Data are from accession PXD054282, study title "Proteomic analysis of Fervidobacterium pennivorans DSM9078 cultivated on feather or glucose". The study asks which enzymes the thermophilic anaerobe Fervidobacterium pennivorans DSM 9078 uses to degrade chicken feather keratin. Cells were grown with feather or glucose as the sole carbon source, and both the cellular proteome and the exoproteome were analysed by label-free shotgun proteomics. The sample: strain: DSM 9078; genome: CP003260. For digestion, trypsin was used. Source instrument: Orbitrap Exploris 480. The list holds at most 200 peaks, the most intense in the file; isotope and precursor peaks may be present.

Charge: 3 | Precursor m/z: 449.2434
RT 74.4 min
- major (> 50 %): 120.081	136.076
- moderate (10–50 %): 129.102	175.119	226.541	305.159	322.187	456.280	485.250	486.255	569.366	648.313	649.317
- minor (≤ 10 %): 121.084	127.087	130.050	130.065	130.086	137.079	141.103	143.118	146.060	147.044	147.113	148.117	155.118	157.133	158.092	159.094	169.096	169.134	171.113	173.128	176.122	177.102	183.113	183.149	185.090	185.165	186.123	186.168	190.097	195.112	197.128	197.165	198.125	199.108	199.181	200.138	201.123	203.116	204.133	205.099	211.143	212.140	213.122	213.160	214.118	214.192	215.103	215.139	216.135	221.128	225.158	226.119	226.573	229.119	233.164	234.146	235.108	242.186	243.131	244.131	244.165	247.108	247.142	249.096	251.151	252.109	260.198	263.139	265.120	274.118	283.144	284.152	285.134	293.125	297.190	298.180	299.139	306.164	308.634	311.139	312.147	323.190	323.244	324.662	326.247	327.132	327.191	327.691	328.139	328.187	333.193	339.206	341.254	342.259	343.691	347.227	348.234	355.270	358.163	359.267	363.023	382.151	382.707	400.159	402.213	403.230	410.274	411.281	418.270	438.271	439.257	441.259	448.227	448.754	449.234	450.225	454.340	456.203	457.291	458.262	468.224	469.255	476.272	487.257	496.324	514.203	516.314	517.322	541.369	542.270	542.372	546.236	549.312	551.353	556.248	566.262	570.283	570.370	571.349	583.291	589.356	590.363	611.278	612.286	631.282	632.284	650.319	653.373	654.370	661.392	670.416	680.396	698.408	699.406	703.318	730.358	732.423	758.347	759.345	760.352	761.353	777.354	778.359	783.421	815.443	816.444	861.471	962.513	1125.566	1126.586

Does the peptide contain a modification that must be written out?
No, nothing to report.

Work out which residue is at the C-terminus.
Residue: arginine (R).

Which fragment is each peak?
120.081 -> imm(F), 121.084 -> imm(F) M+1, 136.076 -> imm(Y), 137.079 -> imm(Y) M+1, 158.092 -> y1-NH3, 159.094 -> y1-NH3 M+1, 175.119 -> y1, 176.122 -> y1 M+1, 185.165 -> int(LV-CO), 186.168 -> int(LV-CO) M+1, 201.123 -> int(DL-CO), 213.160 -> int(LV), 214.192 -> a2, 215.103 -> int(VD), 225.158 -> b2-NH3, 229.119 -> int(DL), 242.186 -> b2, 243.131 -> y3²⁺, 283.144 -> int(YF-CO), 299.139 -> int(YY-CO), 305.159 -> y2-NH3, 306.164 -> y2-NH3 M+1, 311.139 -> int(YF), 322.187 -> y2, 323.190 -> y2 M+1, 323.244 -> b3-H2O, 324.662 -> y4²⁺, 327.132 -> int(YY), 328.139 -> int(YY) M+1, 328.187 -> int(LVD), 341.254 -> b3, 342.259 -> b3 M+1, 358.163 -> int(DLE), 438.271 -> b4-H2O, 439.257 -> b4-NH3, 456.280 -> b4, 468.224 -> y3-NH3, 485.250 -> y3, 486.255 -> y3 M+1, 487.257 -> y3 M+2, 541.369 -> a5, 542.372 -> a5 M+1, 551.353 -> b5-H2O, 569.366 -> b5, 570.370 -> b5 M+1, 631.282 -> y4-NH3, 648.313 -> y4, 649.317 -> y4 M+1, 650.319 -> y4 M+2, 670.416 -> a6, 680.396 -> b6-H2O, 698.408 -> b6, 699.406 -> b6 M+1, 759.345 -> y5-H2O, 760.352 -> y5-H2O M+1, 761.353 -> y5-H2O M+2, 777.354 -> y5, 778.359 -> y5 M+1, 861.471 -> b7

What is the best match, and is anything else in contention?
KLVDLEYYFR
Confidence: confident

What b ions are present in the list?
b2, b3, b4, b5, b6 and b7.

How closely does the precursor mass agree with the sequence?
The calculated value is m/z 449.2432, and the resulting error is +0.4 ppm.

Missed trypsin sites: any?
n = 1; after K1.